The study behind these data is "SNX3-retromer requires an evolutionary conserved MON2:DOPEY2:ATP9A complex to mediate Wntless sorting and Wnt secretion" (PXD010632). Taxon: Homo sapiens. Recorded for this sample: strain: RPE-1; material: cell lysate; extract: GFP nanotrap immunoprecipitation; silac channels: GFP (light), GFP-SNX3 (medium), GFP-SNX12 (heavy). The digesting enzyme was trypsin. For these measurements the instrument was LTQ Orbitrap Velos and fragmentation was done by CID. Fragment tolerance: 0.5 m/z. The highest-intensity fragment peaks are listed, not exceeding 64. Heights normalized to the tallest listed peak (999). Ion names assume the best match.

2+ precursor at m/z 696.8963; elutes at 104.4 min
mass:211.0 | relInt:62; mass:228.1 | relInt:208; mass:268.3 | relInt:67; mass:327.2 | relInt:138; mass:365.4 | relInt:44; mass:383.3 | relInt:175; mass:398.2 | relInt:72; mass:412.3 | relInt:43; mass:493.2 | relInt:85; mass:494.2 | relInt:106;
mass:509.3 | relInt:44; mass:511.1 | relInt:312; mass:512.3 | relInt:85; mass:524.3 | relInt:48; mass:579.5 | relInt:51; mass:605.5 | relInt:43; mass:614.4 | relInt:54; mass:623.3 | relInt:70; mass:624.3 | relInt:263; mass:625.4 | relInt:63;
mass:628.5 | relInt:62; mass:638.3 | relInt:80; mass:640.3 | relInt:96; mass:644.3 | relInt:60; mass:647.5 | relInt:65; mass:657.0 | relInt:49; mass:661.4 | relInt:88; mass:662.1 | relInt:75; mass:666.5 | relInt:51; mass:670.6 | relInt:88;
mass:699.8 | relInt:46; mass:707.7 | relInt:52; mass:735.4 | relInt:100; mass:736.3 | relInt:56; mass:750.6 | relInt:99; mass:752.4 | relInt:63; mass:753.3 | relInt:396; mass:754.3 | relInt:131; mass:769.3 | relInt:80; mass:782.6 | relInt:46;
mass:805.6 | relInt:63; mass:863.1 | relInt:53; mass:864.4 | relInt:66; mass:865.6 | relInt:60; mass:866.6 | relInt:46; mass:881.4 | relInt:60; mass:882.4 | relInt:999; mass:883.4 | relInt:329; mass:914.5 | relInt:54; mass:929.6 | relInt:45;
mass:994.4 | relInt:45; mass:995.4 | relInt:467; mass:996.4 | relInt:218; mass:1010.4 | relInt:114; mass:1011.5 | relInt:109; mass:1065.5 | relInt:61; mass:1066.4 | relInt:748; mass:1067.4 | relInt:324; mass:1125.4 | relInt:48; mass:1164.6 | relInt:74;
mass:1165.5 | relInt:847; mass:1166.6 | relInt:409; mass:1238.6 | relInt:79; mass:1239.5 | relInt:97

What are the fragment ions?
882.4 is y7, 1165.5 is y10, 1066.4 is y9, 995.4 is y8, 1166.6 is y10 isotope, 753.3 is y6, 883.4 is y7 isotope, 1067.4 is y9 isotope, 511.1 is y4 or b5, 624.3 is y5, 996.4 is y8 isotope, 228.1 is b2, 383.3 is y3, 327.2 is b3, 754.3 is y6 isotope, 1010.4 is b9, 494.2 is b5-NH3 or y4-NH3, 735.4 is y6-H2O, 640.3 is b6, 493.2 is y4-H2O or b5-H2O, 638.3 is y11-H2O²⁺, 769.3 is b7, 1238.6 is b11, 398.2 is b4, 623.3 is b6-NH3, 647.5 is y11²⁺, 752.4 is b7-NH3, 625.4 is y5 isotope, 211.0 is b2-NH3, 1125.4 is b10

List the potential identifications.
VQVALEELQDLK[+8.0142], probability 99%

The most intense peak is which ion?
The annotation at m/z 882.4 is y7, which stands for the last 7 residues (EELQDLK), charge 1+.

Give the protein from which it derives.
Cytoplasmic dynein 1 heavy chain 1 (DYNC1H1, Q14204), residues 1319 to 1330.

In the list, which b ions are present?
b2, b3, b4, b6, b7, b9, b10 and b11.

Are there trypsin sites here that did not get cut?
Missed sites: 0.